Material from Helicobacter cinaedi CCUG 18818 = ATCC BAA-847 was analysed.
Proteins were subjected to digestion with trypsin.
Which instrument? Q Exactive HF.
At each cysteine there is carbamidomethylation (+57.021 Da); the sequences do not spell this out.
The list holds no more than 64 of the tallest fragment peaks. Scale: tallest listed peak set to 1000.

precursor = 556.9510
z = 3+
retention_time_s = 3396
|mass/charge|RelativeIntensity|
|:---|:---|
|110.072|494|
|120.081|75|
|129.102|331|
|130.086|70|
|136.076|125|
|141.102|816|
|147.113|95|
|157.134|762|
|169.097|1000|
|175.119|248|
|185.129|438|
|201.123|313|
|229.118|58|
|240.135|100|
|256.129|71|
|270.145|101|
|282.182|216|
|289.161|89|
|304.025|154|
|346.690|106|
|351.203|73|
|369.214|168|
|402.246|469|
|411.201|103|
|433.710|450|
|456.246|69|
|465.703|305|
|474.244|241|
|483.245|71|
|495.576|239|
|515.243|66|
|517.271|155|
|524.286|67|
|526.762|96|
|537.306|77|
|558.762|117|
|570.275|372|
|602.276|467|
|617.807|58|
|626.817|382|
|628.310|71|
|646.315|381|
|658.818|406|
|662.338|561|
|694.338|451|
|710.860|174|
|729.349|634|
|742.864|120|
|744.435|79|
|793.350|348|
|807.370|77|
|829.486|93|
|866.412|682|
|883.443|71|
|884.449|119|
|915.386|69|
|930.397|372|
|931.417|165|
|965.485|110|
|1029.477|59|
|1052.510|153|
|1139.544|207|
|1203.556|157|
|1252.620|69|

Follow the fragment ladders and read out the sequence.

From precursor m/z 556.9510 and charge 3+, the neutral mass comes to 1667.831 Da.

y series, read from the C-terminus, starting from water plus a proton (19.018):
y1 175.119: +156.101 = R
y2 289.161: +114.042 = N
y3 402.246: +113.085 = L/I
y4 517.271: +115.025 = D
y5 646.315: +129.044 = E
y6 793.350: +147.035 = M(+15.99)
y8 1029.477: +236.127 = possibly H + V (order not shown)
y10 1203.556: +174.079 = a gap consistent with S + S
From the end of the y ladder to the whole peptide (MH+): 465.28 = a gap of unknown composition

Beginning at a proton (1.007), read the b ions from the N-terminus:
b2 185.129: +184.122 = possibly A + L/I (order not shown)
b3 282.182: +97.053 = P

Across the two ladders, b 282.182 to the complement of y 1203.556: 184.11 = possibly A + L/I (order not shown)

Sequence with mass gaps: [184.122]P[184.11][174.079][236.127]M(ox)EDLNR. L = Leu or Ile.

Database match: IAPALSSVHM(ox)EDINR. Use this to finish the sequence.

IA weighs 184.121, for the gap of 184.122.
AL weighs 184.121, for the gap of 184.11.
SS weighs 174.064, for the gap of 174.079.
VH weighs 236.127, for the gap of 236.127.
Peptide mass: 1667.830 Da (calculated).

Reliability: confident
Peak assignments:
ion	m/z
y1	175.119
y2	289.161
y3	402.246
y4	517.271
y5	646.315
y6	793.350
y7++	465.703
y8	1029.477
y8++	515.243
y9++	558.762
y10	1203.556
y10++	602.276
y11++	658.818
y12++	694.338
y13++	742.864
y13+++	495.576
b2	185.129
b3	282.182
y5-H2O	628.310
y6-CH4SO	729.349
y7-CH4SO	866.412
y7-CH4SO++	433.710
y8-CH4SO	965.485
y8-CH4SO++	483.245
y9-CH4SO	1052.510
y9-CH4SO++	526.762
y10-CH4SO	1139.544
y10-CH4SO++	570.275
y11-CH4SO	1252.620
y11-CH4SO++	626.817
y12-CH4SO++	662.338
y13-CH4SO++	710.860
a2	157.134
int AP-CO	141.102
int AP	169.097
int LS	201.123
int DI	229.118
int APA	240.135
int PALS	369.214
int SSVH	411.201
int PALSS	456.246
Imm-H	110.072